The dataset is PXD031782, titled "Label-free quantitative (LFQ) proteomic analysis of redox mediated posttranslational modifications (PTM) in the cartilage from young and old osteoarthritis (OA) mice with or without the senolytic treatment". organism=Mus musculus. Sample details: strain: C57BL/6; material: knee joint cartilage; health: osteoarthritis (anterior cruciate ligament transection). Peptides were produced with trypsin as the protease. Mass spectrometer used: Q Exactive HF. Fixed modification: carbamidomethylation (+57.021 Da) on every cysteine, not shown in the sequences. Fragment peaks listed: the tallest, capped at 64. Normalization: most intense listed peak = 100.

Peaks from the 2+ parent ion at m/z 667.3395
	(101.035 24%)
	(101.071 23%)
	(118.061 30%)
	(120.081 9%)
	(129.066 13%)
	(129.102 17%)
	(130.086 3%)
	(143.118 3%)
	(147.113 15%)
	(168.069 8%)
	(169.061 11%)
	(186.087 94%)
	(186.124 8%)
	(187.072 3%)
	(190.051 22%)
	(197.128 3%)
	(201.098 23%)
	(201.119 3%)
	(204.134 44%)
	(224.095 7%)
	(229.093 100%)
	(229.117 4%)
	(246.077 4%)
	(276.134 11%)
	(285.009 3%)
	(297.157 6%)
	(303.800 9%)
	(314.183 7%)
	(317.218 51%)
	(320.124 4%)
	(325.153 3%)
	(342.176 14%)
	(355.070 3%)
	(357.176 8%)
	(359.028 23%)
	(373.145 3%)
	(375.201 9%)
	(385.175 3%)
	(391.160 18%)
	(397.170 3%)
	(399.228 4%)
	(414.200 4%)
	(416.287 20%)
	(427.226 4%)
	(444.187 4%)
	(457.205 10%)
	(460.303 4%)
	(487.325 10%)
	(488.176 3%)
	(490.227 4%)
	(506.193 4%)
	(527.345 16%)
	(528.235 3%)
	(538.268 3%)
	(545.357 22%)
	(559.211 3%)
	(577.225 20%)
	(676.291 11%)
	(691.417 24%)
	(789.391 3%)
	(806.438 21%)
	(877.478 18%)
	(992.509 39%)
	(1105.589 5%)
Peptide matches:
* (carb)-GQIDADGFAVLGK (0.85)
Modifications: carbamylation on the N-terminus
Molecular formula: C58H92N16O20
Share of listed intensity explained: 60%
Bond coverage: 11 of 12
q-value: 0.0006
Precursor neutral mass: 1332.664 Da
Peak annotations: 101.035 is b1; 101.071 is immonium Q; 120.081 is immonium F; 129.102 is y1-H2O; 130.086 is y1-NH3; 147.113 is y1; 186.124 is y2-H2O; 187.072 is int(DA); 201.098 is a2; 204.134 is y2; 229.093 is b2; 229.117 is int(ID); 276.134 is int(GFA); 314.183 is a3; 317.218 is y3; 320.124 is int(DGF); 325.153 is b3-NH3; 342.176 is b3; 357.176 is int(QID); 375.201 is int(GFAV); 391.160 is int(ADGF); 416.287 is y4; 457.205 is b4; 487.325 is y5; 528.235 is b5; 691.417 is y7; 806.438 is y8; 877.478 is y9; 992.509 is y10; 1105.589 is y11